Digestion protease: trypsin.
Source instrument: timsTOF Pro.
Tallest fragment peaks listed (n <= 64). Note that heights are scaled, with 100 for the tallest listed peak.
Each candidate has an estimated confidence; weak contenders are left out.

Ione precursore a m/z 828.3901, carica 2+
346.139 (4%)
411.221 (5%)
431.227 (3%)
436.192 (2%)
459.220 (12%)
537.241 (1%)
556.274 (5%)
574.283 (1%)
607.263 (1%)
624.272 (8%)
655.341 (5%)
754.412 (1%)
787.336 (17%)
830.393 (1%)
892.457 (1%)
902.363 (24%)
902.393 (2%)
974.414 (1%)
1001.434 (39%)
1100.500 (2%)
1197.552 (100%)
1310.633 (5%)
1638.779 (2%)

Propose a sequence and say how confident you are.
1. (pyro)-QAYLPVVDYSTC(cam)TR, probability 99%

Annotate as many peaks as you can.
y10 = 1197.55, y8 = 1001.43, y7 = 902.36, y6 = 787.34, b4 = 459.22, y5 = 624.27, int. PVVD = 411.22, b6 = 655.34, b5 = 556.27, y11 = 1310.63, b3 = 346.14, a4 = 431.23, y9 = 1100.50, y3 = 436.19, b7 = 754.41, y4 = 537.24, int. PVVDY = 574.28

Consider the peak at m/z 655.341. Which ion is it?
The ion at m/z 655.341 is b6, corresponding to the first 6 residues (QAYLPV), charge 1+.